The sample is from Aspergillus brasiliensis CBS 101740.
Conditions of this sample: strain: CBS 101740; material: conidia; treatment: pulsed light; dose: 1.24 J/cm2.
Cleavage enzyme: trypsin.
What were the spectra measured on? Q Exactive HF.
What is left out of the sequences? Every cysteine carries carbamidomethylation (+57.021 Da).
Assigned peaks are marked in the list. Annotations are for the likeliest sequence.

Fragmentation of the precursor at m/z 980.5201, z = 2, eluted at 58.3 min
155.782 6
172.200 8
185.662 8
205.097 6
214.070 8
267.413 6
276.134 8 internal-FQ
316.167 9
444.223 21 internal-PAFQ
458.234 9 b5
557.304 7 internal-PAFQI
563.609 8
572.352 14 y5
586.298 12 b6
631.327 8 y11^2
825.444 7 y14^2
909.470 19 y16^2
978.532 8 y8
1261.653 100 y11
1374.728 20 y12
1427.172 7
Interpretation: AAPAFQIPADKYDALVNR
Confidence: strong
Matched intensity: 78% | Bonds covered: 7 of 17 | Protein: malate dehydrogenase (ASPBRDRAFT_67945, A0A1L9UC22) | Measured neutral mass: 1959.026 Da | Residues the ladder does not order: P3-A4, P8-D10, K11-D13, A14-R18